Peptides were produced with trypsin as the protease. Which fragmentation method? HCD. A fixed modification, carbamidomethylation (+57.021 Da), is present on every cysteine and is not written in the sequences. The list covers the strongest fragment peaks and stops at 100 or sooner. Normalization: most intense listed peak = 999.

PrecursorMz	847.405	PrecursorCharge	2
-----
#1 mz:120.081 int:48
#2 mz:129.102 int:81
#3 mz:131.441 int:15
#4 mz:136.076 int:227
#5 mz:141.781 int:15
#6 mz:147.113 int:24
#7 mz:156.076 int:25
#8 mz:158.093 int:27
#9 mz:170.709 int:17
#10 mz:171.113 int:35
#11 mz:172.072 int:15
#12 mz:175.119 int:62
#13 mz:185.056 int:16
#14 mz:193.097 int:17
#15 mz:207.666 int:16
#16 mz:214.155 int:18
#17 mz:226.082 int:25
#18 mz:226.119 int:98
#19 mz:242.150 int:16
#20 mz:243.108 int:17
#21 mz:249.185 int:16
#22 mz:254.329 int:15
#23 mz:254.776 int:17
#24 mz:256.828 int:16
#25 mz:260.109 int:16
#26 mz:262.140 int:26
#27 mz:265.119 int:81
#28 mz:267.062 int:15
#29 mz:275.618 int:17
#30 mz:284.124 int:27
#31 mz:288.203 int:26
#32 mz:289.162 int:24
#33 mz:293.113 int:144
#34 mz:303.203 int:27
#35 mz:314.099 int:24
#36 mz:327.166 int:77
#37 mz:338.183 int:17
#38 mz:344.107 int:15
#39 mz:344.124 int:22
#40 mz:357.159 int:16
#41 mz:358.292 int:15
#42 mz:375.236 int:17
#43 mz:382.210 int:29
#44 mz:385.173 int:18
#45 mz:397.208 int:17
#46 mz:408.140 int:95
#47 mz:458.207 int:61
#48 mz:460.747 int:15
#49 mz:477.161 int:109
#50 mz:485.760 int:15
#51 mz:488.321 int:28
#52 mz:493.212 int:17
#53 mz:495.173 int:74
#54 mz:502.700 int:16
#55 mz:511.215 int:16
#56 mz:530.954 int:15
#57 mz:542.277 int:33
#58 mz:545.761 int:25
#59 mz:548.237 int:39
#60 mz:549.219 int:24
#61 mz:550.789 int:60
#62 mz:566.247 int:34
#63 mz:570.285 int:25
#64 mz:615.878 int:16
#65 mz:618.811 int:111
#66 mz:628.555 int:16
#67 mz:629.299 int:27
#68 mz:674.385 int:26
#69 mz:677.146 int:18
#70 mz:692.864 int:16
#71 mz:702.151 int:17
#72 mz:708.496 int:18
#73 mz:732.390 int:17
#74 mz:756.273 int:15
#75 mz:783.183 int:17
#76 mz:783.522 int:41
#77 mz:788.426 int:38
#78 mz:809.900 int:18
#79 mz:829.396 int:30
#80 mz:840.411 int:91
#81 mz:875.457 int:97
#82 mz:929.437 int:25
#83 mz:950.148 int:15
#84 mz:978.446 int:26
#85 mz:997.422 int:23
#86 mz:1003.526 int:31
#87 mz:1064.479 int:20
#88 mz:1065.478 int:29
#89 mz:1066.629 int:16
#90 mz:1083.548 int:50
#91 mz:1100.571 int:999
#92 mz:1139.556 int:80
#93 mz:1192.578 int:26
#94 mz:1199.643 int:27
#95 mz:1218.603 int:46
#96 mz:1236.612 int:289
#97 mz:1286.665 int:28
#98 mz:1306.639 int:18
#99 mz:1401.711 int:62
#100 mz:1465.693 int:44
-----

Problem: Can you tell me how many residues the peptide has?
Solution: 15 residues long.

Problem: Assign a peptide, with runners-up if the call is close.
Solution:
  YEDSVPQSNGELTVR (confidence 99%)

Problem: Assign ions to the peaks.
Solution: y10+ = 1100.571, imm Y = 136.076, b2+ = 293.113, b4-H2O+ = 477.161, internal PQ = 226.119, y8+ = 875.457, b3+ = 408.140, a2+ = 265.119, b4+ = 495.173, y13+ = 1401.711, y1+ = 175.119, y10++ = 550.789, y10-NH3+ = 1083.548, y7+ = 788.426, y10-NH3++ = 542.277, y9+ = 1003.526, y4+ = 488.321, y12+ = 1286.665, y11+ = 1199.643, y1-NH3+ = 158.093, y6+ = 674.385, y3+ = 375.236, internal NG = 172.072

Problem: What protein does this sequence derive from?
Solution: Synaptotagmin-like protein 3 (SYTL3, Q4VX76), residues 440 to 454.

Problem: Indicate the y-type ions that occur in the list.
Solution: y1, y3, y4, y6, y7, y8, y9, y10, y11, y12 and y13.

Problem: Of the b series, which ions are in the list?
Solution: b2, b3 and b4.